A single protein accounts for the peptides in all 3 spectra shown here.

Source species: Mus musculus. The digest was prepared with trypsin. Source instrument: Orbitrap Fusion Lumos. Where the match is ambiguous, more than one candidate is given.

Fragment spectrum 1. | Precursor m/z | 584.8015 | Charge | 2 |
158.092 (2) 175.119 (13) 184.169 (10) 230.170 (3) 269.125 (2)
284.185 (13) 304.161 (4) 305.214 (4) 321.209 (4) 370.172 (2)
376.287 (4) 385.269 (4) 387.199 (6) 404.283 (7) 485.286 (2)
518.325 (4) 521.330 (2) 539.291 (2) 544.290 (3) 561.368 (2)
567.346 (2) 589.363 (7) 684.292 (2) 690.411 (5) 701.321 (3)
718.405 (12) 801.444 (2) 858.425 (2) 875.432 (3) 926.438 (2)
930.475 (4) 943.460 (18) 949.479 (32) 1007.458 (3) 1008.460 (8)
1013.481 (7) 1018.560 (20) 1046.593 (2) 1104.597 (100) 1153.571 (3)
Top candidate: (+304.21)-VNAEM(+15.99)ER
Certainty: 0.99
Assigned peaks: 175.119 -> y1; 718.405 -> b4; 404.283 -> b1; 589.363 -> b3; 387.199 -> y3-CH4SO; 690.411 -> a4; 305.214 -> cleaved tag; 518.325 -> b2; 304.161 -> y2; 376.287 -> a1; 701.321 -> y6-CH4SO; 801.444 -> b5-CH4SO; 158.092 -> y1-NH3; 561.368 -> a3

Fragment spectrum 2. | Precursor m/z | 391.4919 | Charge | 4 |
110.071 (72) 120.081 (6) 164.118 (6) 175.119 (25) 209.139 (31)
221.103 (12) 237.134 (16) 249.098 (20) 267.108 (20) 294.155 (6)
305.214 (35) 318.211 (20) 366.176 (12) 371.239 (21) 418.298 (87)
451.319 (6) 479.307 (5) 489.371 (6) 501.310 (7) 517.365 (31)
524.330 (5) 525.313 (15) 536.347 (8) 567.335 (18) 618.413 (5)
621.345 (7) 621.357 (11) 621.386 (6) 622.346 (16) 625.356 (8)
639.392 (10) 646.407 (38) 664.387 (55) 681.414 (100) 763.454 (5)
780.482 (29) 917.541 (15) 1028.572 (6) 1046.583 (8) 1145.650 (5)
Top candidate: (+304.21)-LVEHVPGRPVR
Certainty: 0.99
Assigned peaks: 681.414 -> y6; 418.298 -> b1; 110.071 -> imm(H); 664.387 -> y6-NH3; 646.407 -> b3; 305.214 -> cleaved tag; 517.365 -> b2; 209.139 -> int HV-CO; 780.482 -> y7; 175.119 -> y1; 371.239 -> y3; 267.108 -> int EH; 249.098 -> int EH-H2O; 567.335 -> y5-NH3; 237.134 -> int HV; 917.541 -> y8; 366.176 -> int VEH; 1046.583 -> y9; 489.371 -> a2; 1028.572 -> y9-H2O; 618.413 -> a3; 763.454 -> y7-NH3; 1145.650 -> y10

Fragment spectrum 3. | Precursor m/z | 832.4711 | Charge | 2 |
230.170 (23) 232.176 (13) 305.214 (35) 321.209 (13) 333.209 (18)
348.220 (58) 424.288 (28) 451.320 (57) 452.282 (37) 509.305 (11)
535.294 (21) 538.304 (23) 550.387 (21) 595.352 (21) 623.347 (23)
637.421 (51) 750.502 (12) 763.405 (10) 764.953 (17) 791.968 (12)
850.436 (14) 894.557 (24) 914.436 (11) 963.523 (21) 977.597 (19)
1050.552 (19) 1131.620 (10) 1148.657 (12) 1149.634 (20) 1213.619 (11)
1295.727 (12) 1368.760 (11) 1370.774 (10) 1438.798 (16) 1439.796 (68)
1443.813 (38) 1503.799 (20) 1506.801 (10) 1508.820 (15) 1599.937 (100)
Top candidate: (+304.21)-FGNM(+15.99)GSLSVK(+304.21)
Certainty: 0.99
Assigned peaks: 451.320 -> y1; 637.421 -> y3; 452.282 -> b1; 305.214 -> cleaved tag; 424.288 -> a1; 894.557 -> y6; 623.347 -> b3; 963.523 -> b7-CH4SO; 550.387 -> y2; 595.352 -> a3; 1050.552 -> b8-CH4SO; 977.597 -> y7-CH4SO; 850.436 -> b6-CH4SO; 1148.657 -> y9-CH4SO; 750.502 -> y4; 509.305 -> b2; 1213.619 -> b9; 914.436 -> b6; 763.405 -> b5-CH4SO

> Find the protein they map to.
Laminin subunit alpha-1 (Lama1, P19137).